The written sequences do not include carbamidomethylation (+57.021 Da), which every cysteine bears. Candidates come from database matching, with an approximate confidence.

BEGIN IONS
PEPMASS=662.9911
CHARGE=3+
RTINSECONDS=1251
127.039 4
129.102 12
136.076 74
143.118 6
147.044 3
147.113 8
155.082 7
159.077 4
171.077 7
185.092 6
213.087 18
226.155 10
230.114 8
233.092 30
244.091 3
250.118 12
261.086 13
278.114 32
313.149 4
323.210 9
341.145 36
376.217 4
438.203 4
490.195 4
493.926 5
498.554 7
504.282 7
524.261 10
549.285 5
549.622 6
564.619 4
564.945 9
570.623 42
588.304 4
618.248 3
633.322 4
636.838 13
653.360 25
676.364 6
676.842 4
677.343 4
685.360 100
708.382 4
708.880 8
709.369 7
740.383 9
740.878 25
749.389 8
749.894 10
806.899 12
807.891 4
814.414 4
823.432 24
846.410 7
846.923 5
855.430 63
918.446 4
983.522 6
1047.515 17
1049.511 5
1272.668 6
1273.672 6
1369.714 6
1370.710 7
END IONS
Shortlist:
1. YNPDQPPKP[Oxidation]GMIEGATQK 60%
2. YNPDQPPKPGM[Oxidation]IEGATQK 35%
Species: Rattus norvegicus
Precursor neutral mass: 1985.951 Da
Labelled peaks, taking the likeliest candidate:
* 129.10 = y1-H2O
* 136.08 = imm. Y
* 147.11 = y1
* 171.08 = internal-P[Oxidation]G
* 185.09 = internal-PD-CO
* 213.09 = internal-PD
* 226.16 = internal-PK
* 230.11 = internal-TQ
* 244.09 = internal-DQ
* 250.12 = a2
* 261.09 = b2-NH3
* 278.11 = b2
* 323.21 = internal-PPK
* 341.15 = internal-PDQ
* 376.22 = y3
* 490.20 = b4
* 504.28 = y5
* 524.26 = y10++
* 570.62 = y16+++
* 588.30 = y11++
* 618.25 = b5
* 633.32 = y6
* 636.84 = y12++
* 676.36 = y13-H2O++
* 676.84 = y13-NH3++
* 677.34 = y13-NH3++ M+1
* 685.36 = y13++
* 740.38 = y14-H2O++
* 740.88 = y14-NH3++
* 749.39 = y14++
* 749.89 = y14++ M+1
* 806.90 = y15++
* 846.41 = y16-H2O++
* 846.92 = y16-NH3++
* 855.43 = y16++
* 1047.52 = y10
* 1272.67 = y12
* 1273.67 = y12 M+1
* 1369.71 = y13
* 1370.71 = y13 M+1

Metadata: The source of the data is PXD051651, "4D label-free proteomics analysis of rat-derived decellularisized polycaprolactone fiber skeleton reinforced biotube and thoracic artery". Derived from Rattus norvegicus. Decellularized scaffolds trypsin-digested; peptides separated on EASY-nLC 1000 nano-UHPLC, NSI ionization, analysed label-free (4D) on Orbitrap Exploris 480. Experimental condition: material: decellularized polycaprolactone fiber reinforced biotube. Protease for the digest: trypsin. Peptide fragmentation: HCD.